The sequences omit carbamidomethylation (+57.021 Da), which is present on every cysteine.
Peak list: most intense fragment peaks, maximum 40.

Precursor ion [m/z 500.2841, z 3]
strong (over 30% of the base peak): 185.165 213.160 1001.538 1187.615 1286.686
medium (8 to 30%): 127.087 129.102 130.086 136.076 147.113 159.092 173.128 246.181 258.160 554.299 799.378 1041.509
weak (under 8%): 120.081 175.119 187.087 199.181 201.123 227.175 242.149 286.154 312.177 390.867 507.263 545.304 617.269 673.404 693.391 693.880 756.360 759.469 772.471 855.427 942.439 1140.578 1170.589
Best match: LVVWGGN(deam)RGEALVK (probable)
Formula: C68H111N19O19; Calculated mass: 1497.8304 Da; Mass error: +0.1 ppm; Backbone bonds with an ion: 7 of 13
Interpreted peaks: y1-H2O+ 129.102 | y1-NH3+ 130.086 | y1+ 147.113 | immonium W 159.092 | a2+ 185.165 | b2+ 213.160 | y2+ 246.181 | internal VW-CO 258.160 | internal VW 286.154 | y7+ 772.471 | y10+ 1001.538 | b11+ 1140.578 | y11-NH3+ 1170.589 | y11+ 1187.615 | y12+ 1286.686

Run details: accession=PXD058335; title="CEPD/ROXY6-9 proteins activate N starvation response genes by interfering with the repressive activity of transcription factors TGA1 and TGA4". The sample under study is from Arabidopsis thaliana. Conditions of this sample: strain: Col-0; material: root; treatment: biotin 150 µM, 1 h; extract: streptavidin pull-down of biotinylated proteins. Protease: trypsin. Source instrument: Q Exactive HF. Fragment peaks have been charge-reduced to 1+ wherever their charge could be determined.